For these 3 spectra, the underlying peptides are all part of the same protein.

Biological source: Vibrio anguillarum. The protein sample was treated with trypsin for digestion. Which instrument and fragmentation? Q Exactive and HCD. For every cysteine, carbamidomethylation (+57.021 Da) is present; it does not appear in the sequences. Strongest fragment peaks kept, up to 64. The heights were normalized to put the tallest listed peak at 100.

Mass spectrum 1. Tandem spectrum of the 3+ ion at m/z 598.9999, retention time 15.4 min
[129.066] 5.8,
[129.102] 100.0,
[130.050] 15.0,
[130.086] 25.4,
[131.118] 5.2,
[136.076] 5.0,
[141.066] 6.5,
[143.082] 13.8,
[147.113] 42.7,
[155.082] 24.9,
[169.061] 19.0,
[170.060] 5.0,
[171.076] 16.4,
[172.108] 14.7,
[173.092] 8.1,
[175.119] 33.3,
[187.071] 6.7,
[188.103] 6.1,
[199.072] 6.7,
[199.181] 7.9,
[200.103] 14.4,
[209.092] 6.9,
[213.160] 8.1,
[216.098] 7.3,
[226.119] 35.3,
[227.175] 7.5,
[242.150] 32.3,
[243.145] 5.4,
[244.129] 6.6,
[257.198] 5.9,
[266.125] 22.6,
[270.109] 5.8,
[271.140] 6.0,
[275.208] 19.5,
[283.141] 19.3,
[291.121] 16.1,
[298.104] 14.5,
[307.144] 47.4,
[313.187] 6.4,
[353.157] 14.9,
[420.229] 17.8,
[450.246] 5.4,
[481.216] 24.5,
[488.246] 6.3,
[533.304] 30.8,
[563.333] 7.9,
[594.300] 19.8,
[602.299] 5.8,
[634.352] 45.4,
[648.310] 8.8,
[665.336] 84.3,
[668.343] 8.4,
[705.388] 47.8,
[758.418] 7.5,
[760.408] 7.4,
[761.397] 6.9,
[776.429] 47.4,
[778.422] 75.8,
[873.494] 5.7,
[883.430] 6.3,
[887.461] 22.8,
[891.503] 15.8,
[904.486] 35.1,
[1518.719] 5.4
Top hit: NTHQLALIQAATSGNKK
Confidence in the match: almost certain, 99%
Labelled peaks: [(129.102, "y1-H2O"), (130.086, "y1-NH3"), (143.082, "internal AA"), (147.113, "y1"), (155.082, "internal AT-H2O"), (172.108, "internal QA-CO"), (173.092, "internal AT"), (188.103, "a2"), (199.072, "b2-NH3"), (199.181, "internal LI-CO"), (200.103, "internal QA"), (216.098, "b2"), (226.119, "internal AAT-H2O"), (227.175, "internal LI"), (242.150, "internal QL"), (243.145, "internal NK"), (244.129, "internal AAT"), (257.198, "y2-H2O"), (266.125, "internal HQ"), (271.140, "internal QAA"), (275.208, "y2"), (313.187, "internal QLA"), (353.157, "b3"), (450.246, "internal HQLA"), (481.216, "b4"), (533.304, "y5"), (594.300, "b5"), (634.352, "y6"), (648.310, "b6-NH3"), (665.336, "b6"), (705.388, "y7"), (758.418, "y8-H2O"), (760.408, "b7-H2O"), (761.397, "b7-NH3"), (776.429, "y8"), (778.422, "b7"), (873.494, "b8-H2O"), (887.461, "y9-NH3"), (891.503, "b8"), (904.486, "y9")]

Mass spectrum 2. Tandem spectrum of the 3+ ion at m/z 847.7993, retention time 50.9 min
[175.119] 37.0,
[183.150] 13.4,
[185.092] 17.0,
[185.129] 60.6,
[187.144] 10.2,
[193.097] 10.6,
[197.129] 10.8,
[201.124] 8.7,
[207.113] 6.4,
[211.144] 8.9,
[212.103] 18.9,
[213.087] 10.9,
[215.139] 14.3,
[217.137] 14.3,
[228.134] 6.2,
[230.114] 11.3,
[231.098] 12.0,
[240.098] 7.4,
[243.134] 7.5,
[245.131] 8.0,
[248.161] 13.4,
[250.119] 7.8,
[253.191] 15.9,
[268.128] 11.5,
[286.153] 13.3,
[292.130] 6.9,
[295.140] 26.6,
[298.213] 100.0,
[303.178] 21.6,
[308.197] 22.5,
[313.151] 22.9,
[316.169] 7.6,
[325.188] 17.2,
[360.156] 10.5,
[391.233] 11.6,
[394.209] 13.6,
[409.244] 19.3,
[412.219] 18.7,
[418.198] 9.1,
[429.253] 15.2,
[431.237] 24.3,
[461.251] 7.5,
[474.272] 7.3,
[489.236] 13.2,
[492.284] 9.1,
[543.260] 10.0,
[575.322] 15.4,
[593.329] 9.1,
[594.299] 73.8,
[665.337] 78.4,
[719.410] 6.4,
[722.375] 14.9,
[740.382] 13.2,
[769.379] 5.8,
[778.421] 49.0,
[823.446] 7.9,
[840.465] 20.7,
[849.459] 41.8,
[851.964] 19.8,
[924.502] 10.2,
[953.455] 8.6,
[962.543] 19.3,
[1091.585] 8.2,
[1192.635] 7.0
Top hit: ALIMPNTVPPITTTELALAYQQR
Confidence in the match: almost certain, 99%
Labelled peaks: [(175.119, "y1"), (183.150, "internal PI-CO"), (185.129, "b2"), (187.144, "internal IT-CO"), (197.129, "internal VP"), (201.124, "internal TV"), (211.144, "internal PI"), (212.103, "internal PN"), (213.087, "internal TE-H2O"), (215.139, "internal IT"), (217.137, "internal IM-CO"), (231.098, "internal TE"), (243.134, "internal EL"), (245.131, "internal IM"), (286.153, "y2-NH3"), (292.130, "internal YQ"), (295.140, "internal PNT-H2O"), (298.213, "b3"), (303.178, "y2"), (308.197, "internal PPI"), (313.151, "internal PNT"), (409.244, "internal PPIT"), (412.219, "internal PNTV"), (429.253, "b4"), (431.237, "y3"), (594.299, "y4"), (665.337, "y5"), (778.421, "y6"), (823.446, "b8-NH3"), (840.465, "b8"), (849.459, "y7"), (962.543, "y8"), (1091.585, "y9"), (1192.635, "y10")]

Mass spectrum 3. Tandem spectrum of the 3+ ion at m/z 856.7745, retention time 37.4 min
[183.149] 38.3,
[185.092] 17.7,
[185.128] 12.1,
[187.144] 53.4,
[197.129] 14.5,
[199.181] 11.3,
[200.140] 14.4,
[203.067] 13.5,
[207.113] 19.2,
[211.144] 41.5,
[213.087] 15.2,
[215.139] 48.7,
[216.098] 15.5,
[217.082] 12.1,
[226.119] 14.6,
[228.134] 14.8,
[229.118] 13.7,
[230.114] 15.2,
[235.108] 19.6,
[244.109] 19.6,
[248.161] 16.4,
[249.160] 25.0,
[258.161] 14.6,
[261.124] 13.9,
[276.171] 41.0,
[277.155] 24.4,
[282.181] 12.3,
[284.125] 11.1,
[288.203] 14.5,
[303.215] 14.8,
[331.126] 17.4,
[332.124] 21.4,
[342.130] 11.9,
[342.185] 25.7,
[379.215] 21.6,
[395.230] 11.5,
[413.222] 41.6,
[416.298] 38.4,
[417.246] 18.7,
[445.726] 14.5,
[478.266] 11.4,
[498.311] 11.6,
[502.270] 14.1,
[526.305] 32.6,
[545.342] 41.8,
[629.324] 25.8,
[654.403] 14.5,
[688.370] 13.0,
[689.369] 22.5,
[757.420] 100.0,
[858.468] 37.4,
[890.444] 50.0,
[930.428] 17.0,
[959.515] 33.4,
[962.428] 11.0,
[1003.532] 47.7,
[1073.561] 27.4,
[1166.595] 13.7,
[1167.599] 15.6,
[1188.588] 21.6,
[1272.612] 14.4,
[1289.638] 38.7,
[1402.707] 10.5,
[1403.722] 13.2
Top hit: DSFKPLMALYLTDNTTPDEIRK
Confidence in the match: almost certain, 99%
Labelled peaks: [(183.149, "internal PL-CO"), (185.092, "internal PD-CO"), (185.128, "internal AL"), (187.144, "internal LT-CO"), (197.129, "internal LT-H2O"), (200.140, "y3-NH3^2+"), (203.067, "b2"), (207.113, "internal SF-CO"), (211.144, "internal PL"), (213.087, "internal PD"), (215.139, "internal LT"), (216.098, "internal NT"), (217.082, "internal TD"), (235.108, "internal SF"), (249.160, "internal LY-CO"), (276.171, "internal FK"), (277.155, "internal LY"), (303.215, "y2"), (331.126, "internal TDN"), (332.124, "b3-H2O"), (342.130, "internal PDE"), (342.185, "internal PLM"), (379.215, "y6^2+"), (413.222, "internal PLMA"), (416.298, "y3"), (445.726, "b8^2+"), (502.270, "b9^2+"), (526.305, "internal PLMAL"), (545.342, "y4"), (688.370, "b6"), (689.369, "internal PLMALY"), (757.420, "y6"), (858.468, "y7"), (890.444, "b8"), (959.515, "y8"), (1003.532, "b9"), (1073.561, "y9"), (1166.595, "b10"), (1167.599, "b10 isotope"), (1188.588, "y10"), (1272.612, "y11-NH3"), (1289.638, "y11"), (1402.707, "y12"), (1403.722, "y12 isotope")]

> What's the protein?
Dihydroorotase (pyrC, A0AAW4AQE6).

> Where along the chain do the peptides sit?
ALIMPNTVPPITTTELALAYQQR (36-58), DSFKPLMALYLTDNTTPDEIRK (66-87), NTHQLALIQAATSGNKK (224-240).

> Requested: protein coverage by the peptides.
The peptides include 62 of the 342 residues of the protein (18%).